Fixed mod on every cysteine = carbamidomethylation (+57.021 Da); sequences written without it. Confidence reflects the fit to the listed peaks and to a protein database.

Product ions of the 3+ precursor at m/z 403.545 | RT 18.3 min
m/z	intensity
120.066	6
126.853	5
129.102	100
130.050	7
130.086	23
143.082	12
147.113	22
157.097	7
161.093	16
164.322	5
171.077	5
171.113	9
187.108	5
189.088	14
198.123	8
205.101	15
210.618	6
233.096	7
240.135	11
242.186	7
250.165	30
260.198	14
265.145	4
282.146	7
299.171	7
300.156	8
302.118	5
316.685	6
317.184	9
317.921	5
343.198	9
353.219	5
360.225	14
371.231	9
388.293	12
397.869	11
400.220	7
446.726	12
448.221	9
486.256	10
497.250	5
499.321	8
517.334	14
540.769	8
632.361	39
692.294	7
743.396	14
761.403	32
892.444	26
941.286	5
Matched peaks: 129.102 y1-H2O | 130.086 y1-NH3 | 147.113 y1 | 161.093 int ST-CO | 171.077 int ST-H2O | 189.088 int ST | 198.123 b2-H2O | 205.101 int TM-CO | 233.096 int TM | 242.186 y2-H2O | 250.165 y4-H2O(2+) | 260.198 y2 | 299.171 b3-H2O | 300.156 b3-NH3 | 316.685 y5(2+) | 317.184 b3 | 353.219 int EKL-H2O | 371.231 int EKL | 388.293 y3 | 397.869 precursor-NH3(3+) | 446.726 y7(2+) | 448.221 b4 | 486.256 int DEKL | 497.250 y8(2+) | 499.321 y4-H2O | 517.334 y4 | 540.769 y9(2+) | 632.361 y5 | 692.294 b6 | 743.396 y6-H2O | 761.403 y6 | 892.444 y7
Putative peptide: KSTMEDEKLK, probability 99%
Mods: none; Formula: C50H89N13O19S; Theoretical neutral mass: 1207.6118 Da; Matched intensity: 80%; Bonds covered: 9 of 9; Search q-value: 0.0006; Cleavage: one end was not made by the enzyme; Order not shown by the fragments: none

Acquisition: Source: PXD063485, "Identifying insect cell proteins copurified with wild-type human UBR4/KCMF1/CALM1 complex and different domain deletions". The sample was prepared from Trichoplusia ni. Conditions of this sample: strain: High Five cells; material: purified recombinant human UBR4/KCMF1/CALM1 complex with copurified insect proteins; extract: HisTrap affinity and size-exclusion purification. The proteins were cleaved with Asp-N. Instrument: Orbitrap Exploris 480 (fragmentation by HCD).